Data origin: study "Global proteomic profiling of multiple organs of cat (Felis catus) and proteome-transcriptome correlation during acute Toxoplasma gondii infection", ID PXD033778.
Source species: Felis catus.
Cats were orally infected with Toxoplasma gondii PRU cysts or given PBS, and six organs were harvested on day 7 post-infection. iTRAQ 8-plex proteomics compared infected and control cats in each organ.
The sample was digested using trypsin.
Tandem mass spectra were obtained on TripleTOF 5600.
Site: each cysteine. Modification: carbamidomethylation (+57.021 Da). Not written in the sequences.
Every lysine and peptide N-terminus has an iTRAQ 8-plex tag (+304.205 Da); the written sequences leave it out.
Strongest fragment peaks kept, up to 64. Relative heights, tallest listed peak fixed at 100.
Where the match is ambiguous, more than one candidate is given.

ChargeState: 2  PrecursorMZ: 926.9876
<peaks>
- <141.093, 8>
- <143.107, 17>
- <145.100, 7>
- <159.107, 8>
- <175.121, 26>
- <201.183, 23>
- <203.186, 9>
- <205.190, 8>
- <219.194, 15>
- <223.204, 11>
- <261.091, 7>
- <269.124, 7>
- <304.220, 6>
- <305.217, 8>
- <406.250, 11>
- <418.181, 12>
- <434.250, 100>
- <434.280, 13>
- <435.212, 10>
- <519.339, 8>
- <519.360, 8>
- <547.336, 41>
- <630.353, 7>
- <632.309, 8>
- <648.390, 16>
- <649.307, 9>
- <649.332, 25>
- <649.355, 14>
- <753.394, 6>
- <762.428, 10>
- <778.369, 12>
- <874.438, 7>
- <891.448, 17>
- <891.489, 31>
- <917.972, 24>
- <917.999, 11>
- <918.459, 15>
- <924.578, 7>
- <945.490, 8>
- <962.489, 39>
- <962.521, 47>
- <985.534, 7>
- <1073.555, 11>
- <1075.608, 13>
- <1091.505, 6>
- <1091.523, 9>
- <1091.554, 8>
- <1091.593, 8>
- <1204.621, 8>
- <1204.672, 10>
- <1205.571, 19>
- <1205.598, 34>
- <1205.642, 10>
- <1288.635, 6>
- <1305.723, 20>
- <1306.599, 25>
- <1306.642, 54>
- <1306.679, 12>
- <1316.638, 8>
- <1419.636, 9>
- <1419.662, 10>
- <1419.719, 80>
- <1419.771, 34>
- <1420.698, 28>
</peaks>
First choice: ELTNEALETLMER
P(correct): 99%
Modified residues: only the fixed ones | Elemental formula: C71[13C]7H133N20[15N]O28S | Explained intensity: 58% | Organism: Felis catus | Neutral mass: 1851.961 Da | Order not shown by the fragments: T9-E12
Marked peaks:
- 175.121: y1
- 649.332: y5
- 778.369: y6
- 891.448: y7
- 962.489: y8
- 1091.554: y9
- 1205.571: y10
- 1306.642: y11
- 1419.719: y12
- 434.250: b1
- 547.336: b2
- 648.390: b3
- 762.428: b4
- 891.489: b5
- 962.521: b6
- 1075.608: b7
- 1204.621: b8
- 418.181: y3-NH3
- 632.309: y5-NH3
- 874.438: b5-NH3
- 945.490: b6-NH3
- 1288.635: b9-NH3
- 519.339: a2
- 917.972: prec-H2O^2
- 918.459: prec-NH3^2
- 261.091: internal-ME